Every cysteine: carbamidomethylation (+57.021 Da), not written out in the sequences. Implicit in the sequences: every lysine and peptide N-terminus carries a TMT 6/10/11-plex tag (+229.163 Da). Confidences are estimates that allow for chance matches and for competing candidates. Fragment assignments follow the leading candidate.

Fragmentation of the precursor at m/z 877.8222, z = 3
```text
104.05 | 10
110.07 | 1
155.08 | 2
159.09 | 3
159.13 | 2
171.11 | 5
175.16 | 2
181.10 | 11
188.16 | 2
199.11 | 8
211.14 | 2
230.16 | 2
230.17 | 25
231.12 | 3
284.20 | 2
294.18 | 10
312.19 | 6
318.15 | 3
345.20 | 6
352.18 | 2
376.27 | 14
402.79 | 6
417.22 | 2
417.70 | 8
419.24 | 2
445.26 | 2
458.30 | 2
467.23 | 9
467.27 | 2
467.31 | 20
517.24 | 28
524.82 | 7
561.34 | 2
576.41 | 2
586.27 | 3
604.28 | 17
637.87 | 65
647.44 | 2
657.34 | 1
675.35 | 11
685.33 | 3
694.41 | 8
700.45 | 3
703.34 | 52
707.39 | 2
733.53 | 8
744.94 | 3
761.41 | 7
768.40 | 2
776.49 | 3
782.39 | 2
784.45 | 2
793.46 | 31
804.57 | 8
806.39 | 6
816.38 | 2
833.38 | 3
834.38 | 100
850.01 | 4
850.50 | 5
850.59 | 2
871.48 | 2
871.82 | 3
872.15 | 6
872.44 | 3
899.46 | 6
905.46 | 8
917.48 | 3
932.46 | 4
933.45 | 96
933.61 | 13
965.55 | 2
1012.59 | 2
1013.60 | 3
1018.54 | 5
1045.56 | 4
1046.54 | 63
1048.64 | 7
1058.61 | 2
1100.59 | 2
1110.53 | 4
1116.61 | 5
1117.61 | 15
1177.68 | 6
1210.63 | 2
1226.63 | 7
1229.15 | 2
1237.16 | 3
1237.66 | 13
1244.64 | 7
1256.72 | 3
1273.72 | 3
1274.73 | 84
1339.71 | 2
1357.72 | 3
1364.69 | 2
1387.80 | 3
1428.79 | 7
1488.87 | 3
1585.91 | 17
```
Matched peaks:
mz,ion
376.27,y1
733.53,y2
804.57,y3
402.79,y3^2
933.61,y4
467.31,y4^2
1048.64,y5
524.82,y5^2
1177.68,y6
1274.73,y7
637.87,y7^2
1387.80,y8
694.41,y8^2
1488.87,y9
744.94,y9^2
1585.91,y10
793.46,y10^2
850.01,y11^2
345.20,b1
517.24,b3
604.28,b4
703.34,b5
834.38,b6
933.45,b7
1046.54,b8
1244.64,b10
1357.72,b11
458.30,y4-18^2
1256.72,y7-18
784.45,y10-18^2
586.27,b4-18
685.33,b5-18
816.38,b6-18
1226.63,b10-18
1339.71,b11-18
675.35,a5
806.39,a6
905.46,a7
1018.54,a8
871.82,precursor-18^3
872.15,precursor-17^3
171.11,int(PT-28)
181.10,int(PT-18)
199.11,int(PT)
211.14,int(LP)
231.12,int(VM)
294.18,int(LPT-18)
312.19,int(LPT)
318.15,int(SVM)
417.22,int(SVMV)
899.46,int(PEDEAK)
104.05,immonium M
230.17,tag ion
850.50,y11^2 13C
Call: DGDSVMVLPTIPEDEAKK [confident]
Modifications: only the fixed ones
Monoisotopic mass: 2630.4446 Da
Error: +0.1 ppm
Taxon: Felis catus
Precursor neutral mass: 2630.445 Da
Order taken from the database: G2-D3

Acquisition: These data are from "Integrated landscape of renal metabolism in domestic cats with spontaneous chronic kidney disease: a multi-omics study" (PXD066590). Species: Felis catus. The sample: material: kidney cortex. Protease for the digest: trypsin. The instrument used was Orbitrap Fusion Lumos.